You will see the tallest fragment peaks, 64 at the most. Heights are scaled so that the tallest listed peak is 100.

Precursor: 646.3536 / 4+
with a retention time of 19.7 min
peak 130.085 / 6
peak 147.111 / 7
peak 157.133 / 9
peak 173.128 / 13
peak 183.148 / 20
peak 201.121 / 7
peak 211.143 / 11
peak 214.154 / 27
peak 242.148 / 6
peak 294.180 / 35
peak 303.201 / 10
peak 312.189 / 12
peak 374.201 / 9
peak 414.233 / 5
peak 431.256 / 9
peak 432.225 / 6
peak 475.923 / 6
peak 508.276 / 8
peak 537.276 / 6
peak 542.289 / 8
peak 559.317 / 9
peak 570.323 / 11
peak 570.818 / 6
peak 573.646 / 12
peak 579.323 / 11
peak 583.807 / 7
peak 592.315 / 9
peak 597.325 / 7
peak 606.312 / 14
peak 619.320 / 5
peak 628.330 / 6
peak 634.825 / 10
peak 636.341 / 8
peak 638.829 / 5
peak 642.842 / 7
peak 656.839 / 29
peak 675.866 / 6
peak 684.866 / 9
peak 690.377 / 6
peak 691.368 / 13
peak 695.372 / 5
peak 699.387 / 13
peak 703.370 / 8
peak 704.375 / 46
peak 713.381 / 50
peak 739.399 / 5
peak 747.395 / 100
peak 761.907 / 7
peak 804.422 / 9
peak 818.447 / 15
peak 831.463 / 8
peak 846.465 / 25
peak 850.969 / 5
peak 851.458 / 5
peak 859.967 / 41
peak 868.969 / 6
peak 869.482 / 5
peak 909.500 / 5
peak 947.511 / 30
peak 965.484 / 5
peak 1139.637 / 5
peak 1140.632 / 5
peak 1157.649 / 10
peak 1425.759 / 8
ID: ALGTH[Carbamidomethyl]VIHSTHTLPLTVTSQQGVK
Assignment confidence: 0.35
Close rivals: [Carbamidomethyl]-ALGTHVIHSTHTLPLTVTSQQGVK 0.30
Interpreted peaks for the leading candidate: 147.111 -> y1+ | 303.201 -> y3+ | 431.256 -> y4+ | 559.317 -> y5+ | 747.395 -> y7+ | 374.201 -> y7++ | 846.465 -> y8+ | 947.511 -> y9+ | 1157.649 -> y11+ | 579.323 -> y11++ | 242.148 -> b3+ | 537.276 -> b5+ | 636.341 -> b6+ | 606.312 -> b11++ | 656.839 -> b12++ | 1425.759 -> b13+ | 713.381 -> b13++ | 475.923 -> b13+++ | 761.907 -> b14++ | 508.276 -> b14+++ | 818.447 -> b15++ | 868.969 -> b16++ | 130.085 -> y1-NH3+ | 414.233 -> y4-NH3+ | 542.289 -> y5-NH3+ | 628.330 -> y6-H2O+ | 1139.637 -> y11-H2O+ | 1140.632 -> y11-NH3+ | 570.323 -> y11-H2O++ | 570.818 -> y11-NH3++ | 704.375 -> b13-H2O++ | 859.967 -> b16-H2O++ | 909.500 -> b17-H2O++ | 157.133 -> a2+ | 214.154 -> a3+ | 173.128 -> int. TV-CO | 183.148 -> int. LP-CO | 201.121 -> int. TV | 211.143 -> int. LP | 294.180 -> int. TLP-H2O | 312.189 -> int. TLP

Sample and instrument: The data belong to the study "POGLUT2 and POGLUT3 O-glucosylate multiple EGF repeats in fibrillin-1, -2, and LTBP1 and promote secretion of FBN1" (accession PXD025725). Derived from Homo sapiens. Purified proteins reduced (TCEP/urea), alkylated with iodoacetamide, trypsin digested, ZipTip C18 desalted; nano-LC on EasySpray PepMap C18, 30 min gradient, Q Exactive positive mode, top-10 HCD DDA. The sample: strain: HEK293T; material: recombinant protein purified from conditioned medium; genotype: wild type; protein: LTBP1. enzyme=trypsin. MS instrument: Q Exactive | fragmentation: HCD.